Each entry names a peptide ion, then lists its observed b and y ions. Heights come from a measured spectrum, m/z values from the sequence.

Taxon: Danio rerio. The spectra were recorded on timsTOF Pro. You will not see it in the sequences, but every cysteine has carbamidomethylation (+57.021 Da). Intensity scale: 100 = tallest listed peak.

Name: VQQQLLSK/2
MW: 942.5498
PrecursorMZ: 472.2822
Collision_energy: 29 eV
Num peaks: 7
234.145 100 y2
347.229 68 y3
460.313 42 y4
484.251 64 b4
588.372 12 y5
716.430 53 y6
844.489 33 y7

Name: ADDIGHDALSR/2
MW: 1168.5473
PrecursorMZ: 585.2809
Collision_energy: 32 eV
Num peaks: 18
187.071 3 b2
262.151 5 y2
302.098 43 b3
375.235 5 y3
415.182 3 b4
446.272 26 y4
472.204 4 b5
561.299 56 y5
609.263 3 b6
698.358 34 y6
724.290 6 b7
755.379 100 y7
795.327 4 b8
868.464 8 y8
908.411 3 b9
983.490 9 y9
995.443 2 b10
1098.517 2 y10

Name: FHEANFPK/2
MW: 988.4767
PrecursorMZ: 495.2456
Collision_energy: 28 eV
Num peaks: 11
244.166 67 y2
285.135 94 b2
391.234 65 y3
414.177 75 b3
485.214 19 b4
505.277 50 y4
576.314 68 y5
599.257 71 b5
705.357 100 y6
746.326 87 b6
842.416 12 y7

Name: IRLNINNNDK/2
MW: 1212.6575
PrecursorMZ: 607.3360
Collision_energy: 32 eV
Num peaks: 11
376.183 73 y3
490.226 73 y4
497.319 75 b4
604.269 39 y5
610.404 37 b5
717.353 92 y6
724.446 51 b6
831.396 37 y7
838.489 71 b7
952.532 85 b8
1067.559 100 b9

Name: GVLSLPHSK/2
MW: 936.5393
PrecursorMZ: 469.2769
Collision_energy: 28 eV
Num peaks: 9
234.145 23 y2
357.213 37 b4
371.204 37 y3
468.257 100 y4
567.350 16 b6
581.341 28 y5
668.373 83 y6
704.409 21 b7
781.457 60 y7

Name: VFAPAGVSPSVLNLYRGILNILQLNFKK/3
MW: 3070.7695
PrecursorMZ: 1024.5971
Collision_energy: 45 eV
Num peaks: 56
247.144 20 b2
275.208 6 y2
318.181 37 b3
325.205 5 y5++
389.235 1 y6++
415.234 10 b4
422.276 4 y3
486.271 14 b5
502.319 1 y8++
536.319 9 y4
543.293 14 b6
559.340 2 y9++
615.882 2 y10++
642.361 40 b7
649.403 3 y5
729.393 8 b8
777.462 2 y6
778.985 2 y13++
826.446 2 b9
836.464 1 b16++
860.517 2 y14++
864.975 1 b17++
890.546 3 y7
913.478 1 b10
917.059 1 y15++
921.517 2 b18++
974.081 3 y16++
978.059 1 b19++
1003.630 1 y8
1012.546 2 b11
1030.623 4 y17++
1035.081 2 b20++
1080.157 3 y18++
1091.623 2 b21++
1117.673 1 y9
1123.673 4 y19++
1125.630 2 b12
1148.165 1 b22++
1172.199 66 y20++
1212.194 1 b23++
1215.715 100 y21++
1230.757 1 y10
1239.673 1 b13
1265.249 17 y22++
1268.736 1 b24++
1293.760 61 y23++
1325.758 1 b25++
1329.279 29 y24++
1377.805 77 y25++
1399.292 1 b26++
1400.862 1 y12
1413.324 23 y26++
1463.339 2 b27++
1486.858 2 y27++
1556.964 1 y13
1671.922 1 b16

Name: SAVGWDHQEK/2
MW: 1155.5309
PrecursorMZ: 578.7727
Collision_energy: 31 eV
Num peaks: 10
315.166 85 b4
404.214 53 y3
541.273 21 y4
616.273 100 b6
656.300 79 y5
753.331 60 b7
842.379 68 y6
881.390 45 b8
899.401 87 y7
998.469 53 y8

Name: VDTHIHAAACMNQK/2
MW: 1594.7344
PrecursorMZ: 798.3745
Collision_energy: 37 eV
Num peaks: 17
275.171 44 y2
316.150 34 b3
389.214 10 y3
453.209 79 b4
520.255 19 y4
566.293 100 b5
680.285 18 y5
703.352 21 b6
751.323 32 y6
774.389 44 b7
822.360 35 y7
845.426 33 b8
893.397 33 y8
916.464 18 b9
1030.456 21 y9
1143.540 26 y10
1280.599 52 y11

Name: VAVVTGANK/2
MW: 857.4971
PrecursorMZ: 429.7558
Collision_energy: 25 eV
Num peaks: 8
261.156 57 y2
270.181 15 b3
389.214 54 y4
490.262 100 y5
527.319 36 b6
589.330 95 y6
688.399 44 y7
759.436 56 y8